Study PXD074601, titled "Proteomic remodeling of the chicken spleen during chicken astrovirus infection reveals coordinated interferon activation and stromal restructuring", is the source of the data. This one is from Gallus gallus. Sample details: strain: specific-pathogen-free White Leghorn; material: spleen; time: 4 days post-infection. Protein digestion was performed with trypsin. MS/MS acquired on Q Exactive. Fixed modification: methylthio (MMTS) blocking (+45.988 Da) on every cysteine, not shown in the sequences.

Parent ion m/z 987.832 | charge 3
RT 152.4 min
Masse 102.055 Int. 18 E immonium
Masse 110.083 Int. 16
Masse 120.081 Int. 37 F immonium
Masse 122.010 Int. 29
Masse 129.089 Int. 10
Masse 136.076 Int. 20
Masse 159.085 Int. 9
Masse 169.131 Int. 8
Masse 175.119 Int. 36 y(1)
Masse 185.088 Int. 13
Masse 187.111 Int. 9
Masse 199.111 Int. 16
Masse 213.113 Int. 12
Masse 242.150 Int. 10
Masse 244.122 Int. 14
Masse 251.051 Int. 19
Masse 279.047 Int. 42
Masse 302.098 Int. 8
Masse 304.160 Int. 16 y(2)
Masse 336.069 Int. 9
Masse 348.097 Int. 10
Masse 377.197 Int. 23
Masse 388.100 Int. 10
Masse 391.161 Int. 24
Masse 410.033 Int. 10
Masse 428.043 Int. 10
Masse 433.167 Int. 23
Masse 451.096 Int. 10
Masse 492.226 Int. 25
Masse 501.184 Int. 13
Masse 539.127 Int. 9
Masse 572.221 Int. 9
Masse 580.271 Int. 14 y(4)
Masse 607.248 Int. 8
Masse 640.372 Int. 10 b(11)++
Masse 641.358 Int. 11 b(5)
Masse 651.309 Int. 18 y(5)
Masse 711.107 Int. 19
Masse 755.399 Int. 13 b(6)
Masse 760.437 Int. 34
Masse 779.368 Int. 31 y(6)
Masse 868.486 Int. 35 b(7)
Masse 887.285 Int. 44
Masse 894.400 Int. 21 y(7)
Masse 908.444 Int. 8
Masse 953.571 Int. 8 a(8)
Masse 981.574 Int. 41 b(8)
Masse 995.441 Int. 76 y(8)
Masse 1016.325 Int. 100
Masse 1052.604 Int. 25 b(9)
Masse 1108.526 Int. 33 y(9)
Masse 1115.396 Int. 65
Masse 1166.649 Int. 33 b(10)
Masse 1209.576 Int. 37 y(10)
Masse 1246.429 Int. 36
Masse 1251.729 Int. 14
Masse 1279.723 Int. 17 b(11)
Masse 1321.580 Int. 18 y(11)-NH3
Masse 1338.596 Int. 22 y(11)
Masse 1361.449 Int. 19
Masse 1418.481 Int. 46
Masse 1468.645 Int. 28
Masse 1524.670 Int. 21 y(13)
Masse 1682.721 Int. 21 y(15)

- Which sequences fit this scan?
  LRELENLIANLGTGEETITDQAFEER
Estimated confidence: 0.99
Probably co-isolated: ECCEGDMVECMDDMAR [z=2] - 279.047 (b(2)); 377.197 (y(3)); 428.043 (b(3)); 492.226 (y(4)); 607.248 (y(5)); 887.285 (y(7)); 1016.325 (y(8)); 1115.396 (y(9)); 1246.429 (y(10)); 1418.481 (y(12))